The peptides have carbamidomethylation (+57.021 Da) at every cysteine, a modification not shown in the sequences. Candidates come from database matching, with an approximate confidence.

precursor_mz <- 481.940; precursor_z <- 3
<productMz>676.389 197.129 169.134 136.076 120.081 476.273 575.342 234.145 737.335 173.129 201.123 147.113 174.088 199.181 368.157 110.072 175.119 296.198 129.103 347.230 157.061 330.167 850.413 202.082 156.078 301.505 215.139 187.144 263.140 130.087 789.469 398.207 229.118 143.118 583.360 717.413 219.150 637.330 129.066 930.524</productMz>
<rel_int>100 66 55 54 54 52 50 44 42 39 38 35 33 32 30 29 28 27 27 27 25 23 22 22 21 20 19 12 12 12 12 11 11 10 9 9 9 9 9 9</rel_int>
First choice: NSPVVSALTVELSK
Reliability: 99%
Calculated monoisotopic mass: 1442.7981 Da; Intensity explained: 43%; From protein: COMM domain containing 9 (COMMD9, A0A8V1A988); Location: 292-305; Precursor neutral mass: 1442.798 Da
Peak labels:
| m/z | ion |
|---|---|
| 129.103 | y1-H2O |
| 130.087 | y1-NH3 |
| 147.113 | y1 |
| 174.088 | a2 |
| 202.082 | b2 |
| 234.145 | y2 |
| 296.198 | internal-PVV |
| 330.167 | internal-TVE |
| 347.230 | y3 |
| 398.207 | b4 |
| 476.273 | y4 |
| 575.342 | y5 |
| 637.330 | b7-H2O |
| 676.389 | y6 |
| 789.469 | y7 |
| 930.524 | y9-NH3 |

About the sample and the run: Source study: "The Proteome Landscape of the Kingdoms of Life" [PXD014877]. Cleavage enzyme: trypsin. How were the spectra acquired? On Q Exactive, using HCD.